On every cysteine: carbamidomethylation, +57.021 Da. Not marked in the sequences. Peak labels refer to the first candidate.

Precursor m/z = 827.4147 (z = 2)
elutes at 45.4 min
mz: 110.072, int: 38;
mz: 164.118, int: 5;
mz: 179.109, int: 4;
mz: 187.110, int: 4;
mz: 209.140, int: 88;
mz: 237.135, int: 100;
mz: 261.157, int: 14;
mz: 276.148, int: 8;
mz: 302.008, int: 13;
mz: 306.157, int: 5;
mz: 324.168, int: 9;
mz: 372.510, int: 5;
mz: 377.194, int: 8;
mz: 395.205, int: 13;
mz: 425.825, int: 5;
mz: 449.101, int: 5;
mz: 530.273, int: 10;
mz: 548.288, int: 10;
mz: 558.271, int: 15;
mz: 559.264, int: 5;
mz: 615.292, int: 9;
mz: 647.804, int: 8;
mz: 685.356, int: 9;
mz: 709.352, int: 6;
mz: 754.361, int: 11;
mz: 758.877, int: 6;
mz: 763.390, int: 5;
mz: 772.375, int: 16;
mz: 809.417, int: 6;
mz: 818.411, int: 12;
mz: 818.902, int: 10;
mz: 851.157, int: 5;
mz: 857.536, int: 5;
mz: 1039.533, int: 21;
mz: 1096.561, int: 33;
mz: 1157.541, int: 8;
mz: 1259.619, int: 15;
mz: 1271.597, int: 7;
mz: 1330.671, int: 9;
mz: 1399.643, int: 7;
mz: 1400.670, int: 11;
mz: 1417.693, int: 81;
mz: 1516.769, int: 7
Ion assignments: 110.072: Imm-H; 187.110: internal-VS; 209.140: a2; 237.135: b2; 261.157: y2; 306.157: b3-H2O; 324.168: b3; 377.194: b4-H2O; 395.205: b4; 530.273: a5; 548.288: y5; 558.271: b5; 615.292: b6; 647.804: b13++; 685.356: y6; 709.352: y14++; 754.361: b15++; 758.877: y15++; 772.375: y7; 818.411: p-H2O++; 818.902: p-NH3++; 1039.533: y10; 1096.561: y11; 1259.619: y12; 1330.671: y13; 1400.670: y14-NH3; 1417.693: y14; 1516.769: y15
First choice: HVSAYGPGLSHGMVNK (confidence 99%)
Precursor error: +3.3 ppm
Backbone bonds with an ion: 12 of 15
Source protein: Filamin-C (FLNC, Q14315)
Residues the ladder does not order: P7-L9, G12-M13

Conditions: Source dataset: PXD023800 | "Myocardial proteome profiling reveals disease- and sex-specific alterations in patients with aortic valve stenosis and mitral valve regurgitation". The sample derives from Homo sapiens. Enzyme: trypsin. Frag. method: HCD.